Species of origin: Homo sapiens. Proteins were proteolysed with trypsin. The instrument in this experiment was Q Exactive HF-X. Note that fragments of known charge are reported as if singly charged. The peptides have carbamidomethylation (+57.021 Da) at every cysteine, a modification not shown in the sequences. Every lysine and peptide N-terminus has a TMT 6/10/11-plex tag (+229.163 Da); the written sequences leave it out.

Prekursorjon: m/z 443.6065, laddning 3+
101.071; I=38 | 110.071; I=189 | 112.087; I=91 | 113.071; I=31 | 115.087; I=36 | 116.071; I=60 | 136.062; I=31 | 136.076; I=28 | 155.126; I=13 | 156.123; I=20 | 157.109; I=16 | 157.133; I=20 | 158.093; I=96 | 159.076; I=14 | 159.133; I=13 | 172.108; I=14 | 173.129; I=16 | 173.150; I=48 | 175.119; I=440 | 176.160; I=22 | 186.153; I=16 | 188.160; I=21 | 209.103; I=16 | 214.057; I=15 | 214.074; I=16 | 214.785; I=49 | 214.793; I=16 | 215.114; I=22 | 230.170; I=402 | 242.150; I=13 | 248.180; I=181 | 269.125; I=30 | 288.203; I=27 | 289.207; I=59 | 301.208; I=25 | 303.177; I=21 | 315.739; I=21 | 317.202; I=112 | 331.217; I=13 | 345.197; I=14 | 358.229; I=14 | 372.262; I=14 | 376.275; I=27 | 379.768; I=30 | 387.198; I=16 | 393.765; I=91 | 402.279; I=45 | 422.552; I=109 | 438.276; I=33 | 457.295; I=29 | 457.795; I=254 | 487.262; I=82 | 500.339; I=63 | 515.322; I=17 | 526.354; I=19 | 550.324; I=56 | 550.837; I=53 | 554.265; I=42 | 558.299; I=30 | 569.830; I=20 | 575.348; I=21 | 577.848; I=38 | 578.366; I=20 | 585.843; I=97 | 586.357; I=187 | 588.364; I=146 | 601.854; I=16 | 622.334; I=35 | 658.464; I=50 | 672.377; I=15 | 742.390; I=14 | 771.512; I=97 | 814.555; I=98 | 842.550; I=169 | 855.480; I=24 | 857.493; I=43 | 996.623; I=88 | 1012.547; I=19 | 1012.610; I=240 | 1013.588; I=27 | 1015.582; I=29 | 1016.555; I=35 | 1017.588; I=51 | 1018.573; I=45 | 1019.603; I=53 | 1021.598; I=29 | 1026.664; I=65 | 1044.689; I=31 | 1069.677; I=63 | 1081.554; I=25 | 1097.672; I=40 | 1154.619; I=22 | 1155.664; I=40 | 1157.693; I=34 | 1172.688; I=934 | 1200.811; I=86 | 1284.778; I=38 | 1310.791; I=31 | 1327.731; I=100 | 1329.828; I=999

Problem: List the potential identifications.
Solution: SPKAPGTGR [almost certain]

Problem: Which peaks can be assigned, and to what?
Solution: 175.119 y1, 487.262 y5, 558.299 y6, 1012.610 y8, 317.202 b1, 771.512 b3, 842.550 b4, 996.623 b6, 1097.672 b7, 577.848 b8²⁺, 157.109 y1-H2O, 158.093 y1-NH3, 215.114 y2-NH3, 289.207 a1, 814.555 a4, 1069.677 a7, 112.087 immonium R-NH3, 230.170 whole tag

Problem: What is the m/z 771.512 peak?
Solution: The peak at m/z 771.512 is b3: the first 3 residues (SPK), charge 1+.

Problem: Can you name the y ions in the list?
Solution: y1, y5, y6 and y8.

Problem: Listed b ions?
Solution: b1, b3, b4, b6, b7 and b8.

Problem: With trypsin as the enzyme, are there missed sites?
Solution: Cleavage did not occur after K3; the total is 1.